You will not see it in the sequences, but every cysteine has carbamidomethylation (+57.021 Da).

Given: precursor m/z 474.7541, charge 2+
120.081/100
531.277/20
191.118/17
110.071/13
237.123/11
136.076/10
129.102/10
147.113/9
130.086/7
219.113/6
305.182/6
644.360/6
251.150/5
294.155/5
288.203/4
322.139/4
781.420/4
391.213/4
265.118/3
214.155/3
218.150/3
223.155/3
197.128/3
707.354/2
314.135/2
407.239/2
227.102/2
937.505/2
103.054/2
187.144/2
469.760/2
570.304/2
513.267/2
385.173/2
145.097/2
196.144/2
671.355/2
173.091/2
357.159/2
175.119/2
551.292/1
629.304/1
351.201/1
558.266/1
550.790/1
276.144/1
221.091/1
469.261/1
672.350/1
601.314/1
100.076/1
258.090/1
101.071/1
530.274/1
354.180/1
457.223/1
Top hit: QLPCVFGK
Est. probability: 70%
Annotated peaks:
120.08 immonium F
129.10 y1-H2O+
147.11 y1+
130.09 y1-NH3+
214.16 a2+
707.35 y6+
357.16 PCV internal
351.20 y3+
258.09 PC internal
101.07 a1+
354.18 y6++
Further peaks fit a co-eluting peptide: FATYGVHLPESAK/3 at m/z 473.91, with y2+ 218.15, b2+ 219.11, y3+ 305.18, y5+ 531.28, y6+ 644.36, y7+ 781.42, y9+ 937.51

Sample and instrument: Organism: Cupriavidus metallidurans CH34. Conditions of this sample: medium: Tris-buffered mineral salt medium with sodium gluconate. Proteins were cut into peptides with trypsin. MS/MS on Orbitrap Exploris 480, fragmentation by HCD.